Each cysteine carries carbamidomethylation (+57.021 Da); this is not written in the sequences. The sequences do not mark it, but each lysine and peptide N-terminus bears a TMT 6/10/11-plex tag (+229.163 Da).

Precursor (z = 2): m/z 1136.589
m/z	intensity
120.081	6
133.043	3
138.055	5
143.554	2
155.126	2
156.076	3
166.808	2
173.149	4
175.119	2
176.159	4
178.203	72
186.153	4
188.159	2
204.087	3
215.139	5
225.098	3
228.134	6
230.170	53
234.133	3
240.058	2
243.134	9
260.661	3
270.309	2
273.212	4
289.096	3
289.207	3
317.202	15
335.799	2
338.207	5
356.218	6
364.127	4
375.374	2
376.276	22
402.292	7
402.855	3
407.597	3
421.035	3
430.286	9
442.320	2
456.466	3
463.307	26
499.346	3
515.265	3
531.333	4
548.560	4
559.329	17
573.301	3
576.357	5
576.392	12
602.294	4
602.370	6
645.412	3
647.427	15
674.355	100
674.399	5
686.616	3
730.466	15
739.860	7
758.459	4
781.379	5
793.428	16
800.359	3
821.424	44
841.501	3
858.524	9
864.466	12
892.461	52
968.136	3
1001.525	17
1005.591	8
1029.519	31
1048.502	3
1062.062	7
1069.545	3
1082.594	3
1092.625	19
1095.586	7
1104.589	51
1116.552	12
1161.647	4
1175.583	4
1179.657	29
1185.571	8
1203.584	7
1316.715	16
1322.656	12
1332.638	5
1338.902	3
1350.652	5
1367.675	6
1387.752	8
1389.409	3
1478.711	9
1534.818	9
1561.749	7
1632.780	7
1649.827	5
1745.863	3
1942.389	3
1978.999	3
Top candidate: SIEDFAHSSFQM(+15.99)ALSK - 99%
PTMs: oxidation on M12; Explained intensity: 73%; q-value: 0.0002; Protein: Isocitrate dehydrogenase [NADP] cytoplasmic (Idh1, O88844); Precursor neutral mass: 2271.163 Da
Fragment ions:
120.081 F immonium
215.139 int. IE-CO
225.098 int. HS
230.170 tag ion
243.134 int. IE
289.207 a1
317.202 b1
376.276 y1
402.292 a2
430.286 b2
463.307 y2
531.333 a3
559.329 b3
576.392 y3
602.294 b9++
647.427 y4
674.355 b4
730.466 y5-CH4SO
739.860 b11++
793.428 a5
821.424 b5
858.524 y6-CH4SO
864.466 a6
892.461 b6
1001.525 a7
1005.591 y7-CH4SO
1029.519 b7
1092.625 y8-CH4SO
1104.589 prec-CH4SO++
1116.552 b8
1175.583 a9
1179.657 y9-CH4SO
1185.571 b9-H2O
1203.584 b9
1316.715 y10-CH4SO
1322.656 a10
1332.638 b10-H2O
1350.652 b10
1387.752 y11-CH4SO
1478.711 b11
1534.818 y12-CH4SO
1561.749 b12-CH4SO
1632.780 b13-CH4SO
1745.863 b14-CH4SO

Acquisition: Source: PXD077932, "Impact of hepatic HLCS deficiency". The sample under study is from Mus musculus. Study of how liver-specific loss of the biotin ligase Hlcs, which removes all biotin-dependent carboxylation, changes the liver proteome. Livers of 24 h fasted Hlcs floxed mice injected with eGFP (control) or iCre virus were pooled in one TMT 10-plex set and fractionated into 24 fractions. Sample conditions: run type: fraction series; material: liver; genotype: Hlcs floxed; time: 24 h fasted; tmt mix: eGFP-injected control and iCre-injected Hlcs liver knockout; fraction: 11. Protease for the digest: trypsin. For these measurements the instrument was Orbitrap Fusion Lumos and fragmentation was done by HCD.